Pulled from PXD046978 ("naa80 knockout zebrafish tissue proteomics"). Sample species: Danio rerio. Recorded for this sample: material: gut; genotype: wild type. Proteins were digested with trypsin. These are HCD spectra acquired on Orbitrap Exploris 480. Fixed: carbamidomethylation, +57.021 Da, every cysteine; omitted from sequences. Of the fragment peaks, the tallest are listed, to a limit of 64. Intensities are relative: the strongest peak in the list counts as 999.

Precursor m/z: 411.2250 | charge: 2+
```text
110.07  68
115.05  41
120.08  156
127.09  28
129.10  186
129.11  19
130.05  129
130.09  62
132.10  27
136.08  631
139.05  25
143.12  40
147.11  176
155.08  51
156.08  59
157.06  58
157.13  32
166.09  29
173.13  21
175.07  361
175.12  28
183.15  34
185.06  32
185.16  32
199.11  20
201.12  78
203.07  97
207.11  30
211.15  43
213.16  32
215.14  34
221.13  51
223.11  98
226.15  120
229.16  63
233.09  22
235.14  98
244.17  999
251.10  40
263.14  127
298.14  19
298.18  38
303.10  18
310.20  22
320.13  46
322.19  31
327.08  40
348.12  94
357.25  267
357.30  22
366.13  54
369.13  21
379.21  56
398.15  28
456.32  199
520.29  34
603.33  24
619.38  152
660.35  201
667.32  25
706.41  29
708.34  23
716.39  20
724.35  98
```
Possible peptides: {"DSYVLPK": "99%"}
Mass error: +2.9 ppm | Cleavages seen: 6 of 6 | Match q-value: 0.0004 | Precursor neutral mass: 820.435 Da | Specificity: one end was not made by the enzyme | Order taken from the database: none
Fragment assignments: y1 147.11, y2 244.17, y3 357.25, y4 456.32, y5 619.38, y5++ 310.20, y6 706.41, b2 203.07, b3 366.13, y1-H2O 129.10, y1-NH3 130.09, y2-H2O 226.15, b2-H2O 185.06, b3-H2O 348.12, a2 175.07, internal LP-CO 183.15, internal VL-CO 185.16, internal LP 211.15, internal VL 213.16, internal SY-CO 223.11, internal SY-H2O 233.09, internal YV-CO 235.14, internal SY 251.10, internal YV 263.14, immonium Y 136.08